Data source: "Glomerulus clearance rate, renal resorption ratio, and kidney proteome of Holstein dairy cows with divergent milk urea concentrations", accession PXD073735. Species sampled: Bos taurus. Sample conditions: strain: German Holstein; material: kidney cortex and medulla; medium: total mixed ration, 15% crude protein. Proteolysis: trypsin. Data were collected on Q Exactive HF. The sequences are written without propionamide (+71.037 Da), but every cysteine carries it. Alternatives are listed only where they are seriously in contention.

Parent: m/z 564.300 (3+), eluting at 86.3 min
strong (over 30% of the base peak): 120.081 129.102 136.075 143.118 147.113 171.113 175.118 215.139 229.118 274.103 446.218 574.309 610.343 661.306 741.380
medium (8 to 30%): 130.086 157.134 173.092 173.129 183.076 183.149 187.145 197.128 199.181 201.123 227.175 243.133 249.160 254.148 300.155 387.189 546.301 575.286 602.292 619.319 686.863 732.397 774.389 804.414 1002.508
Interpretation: GLELYLDLLSQPCR (99%)
Modified residues: only the fixed ones | Theoretical neutral mass: 1689.8760 Da | Explained intensity: 38% | Neutral mass: 1689.878 Da | Order not shown by the fragments: G1-L2, L4-L6, S10-Q11, P12-C13
Peak annotations: 136.075 = imm Y | 143.118 = a2 | 171.113 = b2 | 175.118 = y1 | 300.155 = b3 | 446.218 = y3 | 661.306 = y5 | 774.389 = y6 | 804.414 = b7 | 1002.508 = y8